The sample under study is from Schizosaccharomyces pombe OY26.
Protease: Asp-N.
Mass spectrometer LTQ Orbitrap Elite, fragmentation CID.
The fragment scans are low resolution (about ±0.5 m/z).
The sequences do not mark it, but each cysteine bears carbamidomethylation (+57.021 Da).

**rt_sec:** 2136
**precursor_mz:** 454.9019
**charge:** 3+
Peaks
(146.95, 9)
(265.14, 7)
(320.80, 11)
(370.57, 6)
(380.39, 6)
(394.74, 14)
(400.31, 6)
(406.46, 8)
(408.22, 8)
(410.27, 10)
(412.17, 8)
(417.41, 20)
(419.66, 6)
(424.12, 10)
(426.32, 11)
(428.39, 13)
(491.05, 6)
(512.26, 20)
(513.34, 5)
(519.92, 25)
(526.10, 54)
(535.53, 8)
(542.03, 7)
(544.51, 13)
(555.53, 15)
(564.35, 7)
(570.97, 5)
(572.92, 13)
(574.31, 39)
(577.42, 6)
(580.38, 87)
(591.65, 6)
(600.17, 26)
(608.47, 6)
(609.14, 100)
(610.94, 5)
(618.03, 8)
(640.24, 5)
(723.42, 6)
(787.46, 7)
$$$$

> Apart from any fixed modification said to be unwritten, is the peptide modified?
None to report.

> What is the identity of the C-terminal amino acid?
Glutamine (Q).

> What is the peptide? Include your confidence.
AFRHQFKTAEQ
Confidence: 0.99
Also possible: nothing close

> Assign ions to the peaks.
- 146.95: y1
- 723.42: y6
- 426.32: y7^2+
- 572.92: y9^2+
- 512.26: b4
- 640.24: b5
- 320.80: b5^2+
- 787.46: b6
- 544.51: b9^2+
- 609.14: b10^2+
- 417.41: y7-H2O^2+
- 535.53: b9-H2O^2+
- 513.34: b4 isotope

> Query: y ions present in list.
y1, y6, y7 and y9.

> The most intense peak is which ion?
The peak at m/z 609.14 comes from b10^2+, that is, the first 10 residues (AFRHQFKTAE), charge 2+.

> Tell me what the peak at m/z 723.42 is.
At m/z 723.42: y6, corresponding to the last 6 residues (FKTAEQ), charge 1+.